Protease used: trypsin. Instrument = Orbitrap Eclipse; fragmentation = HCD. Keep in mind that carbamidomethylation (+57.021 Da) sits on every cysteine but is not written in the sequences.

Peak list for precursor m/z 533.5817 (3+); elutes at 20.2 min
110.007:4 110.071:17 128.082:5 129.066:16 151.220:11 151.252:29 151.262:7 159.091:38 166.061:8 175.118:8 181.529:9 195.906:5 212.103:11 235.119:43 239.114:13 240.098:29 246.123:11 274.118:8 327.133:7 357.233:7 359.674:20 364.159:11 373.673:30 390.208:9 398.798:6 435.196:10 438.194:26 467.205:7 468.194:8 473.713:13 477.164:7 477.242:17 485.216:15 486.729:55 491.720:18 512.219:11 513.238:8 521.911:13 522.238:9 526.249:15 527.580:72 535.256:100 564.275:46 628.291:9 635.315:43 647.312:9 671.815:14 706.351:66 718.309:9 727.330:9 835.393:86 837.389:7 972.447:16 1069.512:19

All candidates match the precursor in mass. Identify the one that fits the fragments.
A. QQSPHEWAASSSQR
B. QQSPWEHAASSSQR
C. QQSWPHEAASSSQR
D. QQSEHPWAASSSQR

The answer is C.

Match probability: 99%
Peak identities: y1+ at 175.118, y3+ at 390.208, y4+ at 477.242, y5+ at 564.275, y6+ at 635.315, y7+ at 706.351, y8+ at 835.393, y9+ at 972.447, y9++ at 486.729, y10+ at 1069.512, y10++ at 535.256, y11++ at 628.291, y12++ at 671.815, y10-H2O++ at 526.249, y13-NH3++ at 727.330, b2-H2O+ at 239.114, b2-NH3+ at 240.098, b3-NH3+ at 327.133, b4-H2O+ at 512.219, b6-H2O++ at 373.673, b7-H2O++ at 438.194, b8-H2O++ at 473.713, parent-H2O+++ at 527.580, PH internal at 235.119, SW-CO internal at 246.123, SW internal at 274.118, PHE internal at 364.159, imm. H at 110.071, imm. W at 159.091